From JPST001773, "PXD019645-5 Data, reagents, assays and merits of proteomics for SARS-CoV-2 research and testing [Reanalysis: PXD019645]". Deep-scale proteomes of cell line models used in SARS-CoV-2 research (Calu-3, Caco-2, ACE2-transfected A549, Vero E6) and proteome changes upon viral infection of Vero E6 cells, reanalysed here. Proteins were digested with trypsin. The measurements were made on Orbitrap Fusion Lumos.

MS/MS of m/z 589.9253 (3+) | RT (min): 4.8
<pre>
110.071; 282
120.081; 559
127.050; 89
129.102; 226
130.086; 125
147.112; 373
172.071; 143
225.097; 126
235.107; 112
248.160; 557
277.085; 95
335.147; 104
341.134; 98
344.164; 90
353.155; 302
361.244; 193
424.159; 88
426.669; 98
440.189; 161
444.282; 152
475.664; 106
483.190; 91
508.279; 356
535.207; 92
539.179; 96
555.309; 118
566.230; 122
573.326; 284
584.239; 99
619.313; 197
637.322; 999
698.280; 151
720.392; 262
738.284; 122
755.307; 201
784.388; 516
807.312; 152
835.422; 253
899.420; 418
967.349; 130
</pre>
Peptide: SQHSSGNGNDFEM[+15.9949]ITK [almost certain]
Chemical formula: C71H110N22O29S
Error: +0.6 ppm
Bonds covered: 12 of 15
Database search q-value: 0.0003
Annotated peaks: y1 147.11 | y2 248.16 | y3 361.24 | y4 508.28 | y5 637.32 | y6 784.39 | y7 899.42 | b3 353.16 | b4 440.19 | b6 584.24 | b7 698.28 | b8 755.31 | b11^2 566.23 | y1-18 129.10 | y1-17 130.09 | y4-64 444.28 | y5-64 573.33 | y5-18 619.31 | y6-64 720.39 | y7-64 835.42 | b3-18 335.15 | b7-17^2 341.13 | b8-17 738.28 | b9-17^2 426.67 | b10-17 967.35 | int. GN 172.07 | int. HS 225.10 | int. EM[+15.9949] 277.09 | int. DFEM[+15.9949] 539.18 | immonium H 110.07 | immonium F 120.08